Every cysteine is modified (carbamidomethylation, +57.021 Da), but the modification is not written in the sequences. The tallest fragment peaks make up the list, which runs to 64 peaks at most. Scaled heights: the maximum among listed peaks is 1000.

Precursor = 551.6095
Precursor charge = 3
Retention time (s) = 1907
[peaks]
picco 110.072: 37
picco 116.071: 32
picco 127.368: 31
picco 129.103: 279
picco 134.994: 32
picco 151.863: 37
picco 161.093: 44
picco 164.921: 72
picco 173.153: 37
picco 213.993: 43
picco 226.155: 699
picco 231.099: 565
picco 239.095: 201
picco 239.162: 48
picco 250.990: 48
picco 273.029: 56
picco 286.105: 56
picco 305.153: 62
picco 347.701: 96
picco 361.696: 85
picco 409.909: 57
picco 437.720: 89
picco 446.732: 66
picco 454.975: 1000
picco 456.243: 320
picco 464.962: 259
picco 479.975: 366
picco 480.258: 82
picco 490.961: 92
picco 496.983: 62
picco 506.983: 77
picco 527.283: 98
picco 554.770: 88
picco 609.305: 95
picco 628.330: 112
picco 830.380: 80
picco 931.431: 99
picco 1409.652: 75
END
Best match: KDVHEITSDTAPKPD
Est. probability: 99%
Modifications: none | Molecular formula: C70H113N19O27 | Precursor error: +0.8 ppm | Explained intensity: 32% | Cleavages seen: 8 of 14
Fragment annotation: 231.099 y2 | 456.243 y4 | 527.283 y5 | 628.330 y6 | 830.380 y8 | 931.431 y9 | 480.258 b4 | 609.305 b5 | 305.153 b5++ | 361.696 b6++ | 446.732 b8-H2O++ | 554.770 b10-H2O++ | 110.072 immonium H

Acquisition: The sample comes from Homo sapiens. Acquired with HCD fragmentation.